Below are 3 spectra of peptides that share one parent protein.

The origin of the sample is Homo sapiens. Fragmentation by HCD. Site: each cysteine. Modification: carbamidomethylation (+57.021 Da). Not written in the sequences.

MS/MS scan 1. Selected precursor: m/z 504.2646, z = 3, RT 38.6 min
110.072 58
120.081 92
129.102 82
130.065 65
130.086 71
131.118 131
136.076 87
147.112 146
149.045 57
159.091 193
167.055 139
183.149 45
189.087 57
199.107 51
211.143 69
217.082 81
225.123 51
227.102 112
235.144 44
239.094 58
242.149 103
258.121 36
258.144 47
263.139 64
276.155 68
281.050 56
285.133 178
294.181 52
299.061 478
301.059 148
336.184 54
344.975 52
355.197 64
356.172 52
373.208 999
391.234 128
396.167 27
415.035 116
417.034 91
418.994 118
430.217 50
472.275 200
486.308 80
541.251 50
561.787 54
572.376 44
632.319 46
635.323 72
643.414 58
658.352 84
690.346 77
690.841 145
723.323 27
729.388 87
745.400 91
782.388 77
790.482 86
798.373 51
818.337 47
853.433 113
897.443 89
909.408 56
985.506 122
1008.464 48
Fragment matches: {"147.112": "y1 +K", "276.155": "y2 +E", "373.208": "y3 +P", "472.275": "y4 +V", "658.352": "y5 +W", "729.388": "y6 +A", "985.506": "y9 +AGQ", "561.787": "y10(2+) +H", "635.323": "y11(2+) +F", "242.149": "b2 +LQ", "782.388": "b7", "853.433": "b8 +A", "129.102": "y1-H2O", "130.086": "y1-NH3", "258.144": "y2-H2O", "355.197": "y3-H2O", "897.443": "y8-NH3", "690.346": "y12-H2O(2+)", "690.841": "y12-NH3(2+)", "225.123": "b2-NH3", "199.107": "int. PE-CO", "227.102": "int. PE", "258.121": "int. AW", "285.133": "int. FH", "356.172": "int. FHA", "110.072": "imm. H", "120.081": "imm. F", "159.091": "imm. W"}
Leading candidate: LQFHAGQAWVPEK
Chance of being right: 99%
Runners-up: -

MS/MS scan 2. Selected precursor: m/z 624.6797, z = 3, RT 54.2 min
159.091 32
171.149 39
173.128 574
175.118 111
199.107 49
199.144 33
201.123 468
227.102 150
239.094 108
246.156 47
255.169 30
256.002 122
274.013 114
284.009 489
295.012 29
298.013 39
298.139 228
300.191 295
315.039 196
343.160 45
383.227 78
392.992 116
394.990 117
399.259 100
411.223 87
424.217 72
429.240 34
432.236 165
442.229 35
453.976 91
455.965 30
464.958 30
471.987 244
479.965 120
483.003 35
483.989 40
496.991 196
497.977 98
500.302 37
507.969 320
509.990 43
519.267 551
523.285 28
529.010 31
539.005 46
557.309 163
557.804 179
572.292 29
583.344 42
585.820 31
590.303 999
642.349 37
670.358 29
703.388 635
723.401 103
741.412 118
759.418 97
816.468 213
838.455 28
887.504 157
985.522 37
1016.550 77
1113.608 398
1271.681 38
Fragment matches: {"175.118": "y1 +R", "246.156": "y2 +A", "432.236": "y3 +W", "519.267": "y4 +S", "590.303": "y5 +A", "703.388": "y6 +L", "816.468": "y7 +L", "887.504": "y8 +A", "1016.550": "y9 +E", "1113.608": "y10 +P", "557.309": "y10(2+)", "1271.681": "y12 +SA", "201.123": "b2 +TV", "300.191": "b3 +V", "399.259": "b4 +V", "500.302": "b5 +T", "759.418": "b8 +TSA", "985.522": "b10 +PE", "572.292": "y5-H2O", "583.344": "b6-H2O", "741.412": "b8-H2O", "838.455": "b9-H2O", "173.128": "a2", "171.149": "int. VV-CO", "199.107": "int. PE-CO", "199.144": "int. VV", "227.102": "int. PE", "298.139": "int. APE", "411.223": "int. PEAL", "159.091": "imm. W"}
Leading candidate: TVVVTTSAPEALLASWAR
Chance of being right: 99%
Runners-up: -

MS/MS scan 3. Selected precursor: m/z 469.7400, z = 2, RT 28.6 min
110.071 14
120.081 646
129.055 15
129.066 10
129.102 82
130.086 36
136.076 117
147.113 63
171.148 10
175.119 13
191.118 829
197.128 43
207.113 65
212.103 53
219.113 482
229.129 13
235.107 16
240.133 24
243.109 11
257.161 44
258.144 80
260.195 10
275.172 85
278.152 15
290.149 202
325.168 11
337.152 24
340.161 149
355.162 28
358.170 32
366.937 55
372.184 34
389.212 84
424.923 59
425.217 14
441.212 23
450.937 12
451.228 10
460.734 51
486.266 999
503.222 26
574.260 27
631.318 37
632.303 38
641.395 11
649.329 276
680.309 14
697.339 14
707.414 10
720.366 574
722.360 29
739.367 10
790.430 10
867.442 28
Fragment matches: {"147.113": "y1 +K", "275.172": "y2 +Q", "389.212": "y3 +N", "486.266": "y4 +P", "649.329": "y5 +Y", "325.168": "y5(2+)", "720.366": "y6 +A", "867.442": "y7 +F", "219.113": "b2 +AF", "290.149": "b3 +A", "129.102": "y1-H2O", "130.086": "y1-NH3", "257.161": "y2-H2O", "258.144": "y2-NH3", "372.184": "y3-NH3", "632.303": "y5-NH3", "191.118": "a2", "460.734": "p-H2O(2+)", "207.113": "int. AY-CO", "212.103": "int. PN", "235.107": "int. AY", "243.109": "int. NQ", "340.161": "int. PNQ", "503.222": "int. YPNQ", "120.081": "imm. F", "136.076": "imm. Y"}
Leading candidate: AFAYPNQK
Chance of being right: 99%
Runners-up: -

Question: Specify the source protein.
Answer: Developmental pluripotency-associated protein 4 (DPPA4, Q7L190).

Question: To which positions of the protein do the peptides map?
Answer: AFAYPNQK (123-130), TVVVTTSAPEALLASWAR (191-208), LQFHAGQAWVPEK (248-260).

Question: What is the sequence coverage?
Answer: The protein has 304 residues and they cover 39 of them (13%).